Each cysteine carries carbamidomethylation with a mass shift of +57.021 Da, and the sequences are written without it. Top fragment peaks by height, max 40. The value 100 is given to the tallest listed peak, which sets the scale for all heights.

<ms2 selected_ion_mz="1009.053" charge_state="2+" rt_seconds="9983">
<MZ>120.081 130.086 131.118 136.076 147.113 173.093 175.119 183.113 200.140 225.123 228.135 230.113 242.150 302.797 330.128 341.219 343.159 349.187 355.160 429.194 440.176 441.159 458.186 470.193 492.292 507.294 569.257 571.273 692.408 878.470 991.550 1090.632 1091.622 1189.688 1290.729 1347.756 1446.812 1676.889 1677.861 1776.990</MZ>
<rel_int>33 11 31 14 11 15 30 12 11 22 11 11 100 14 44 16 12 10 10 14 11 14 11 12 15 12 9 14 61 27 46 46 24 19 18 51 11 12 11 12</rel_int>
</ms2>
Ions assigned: y1 = 175.119, y4 = 492.292, y6 = 692.408, y8 = 878.470, y9 = 991.550, y10 = 1090.632, y11 = 1189.688, y12 = 1290.729, y13 = 1347.756, y14 = 1446.812, y16 = 1676.889, b2 = 242.150, b3 = 341.219, b5 = 571.273, b2-NH3 = 225.123, internal QV-CO = 200.140, internal QV = 228.135, internal VDD = 330.128, internal QVD = 343.159, internal VDDV = 429.194, internal QVDD = 458.186, immonium F = 120.081
Top candidate: IQVDDVGTVVLADTVGFIR
Confidence: secure, 99%
Alternative assignments: n/a
PTMs: none
Molecular formula: C90H149N23O29
Calculated monoisotopic mass: 2016.0892 Da
Matched intensity: 72%
Bond coverage: 12 of 18
Order not shown by the fragments: I1-Q2, A12-D13, T14-V15, G16-I18

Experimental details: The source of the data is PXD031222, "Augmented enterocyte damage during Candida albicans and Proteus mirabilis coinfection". The study covers Candida albicans and Proteus mirabilis HI4320. Sample conditions: strain: HI4320; medium: KBM cell culture medium; treatment: none (unconditioned medium); time: 5 h. Protein digestion was performed with trypsin. Acquisition instrument: Q Exactive HF.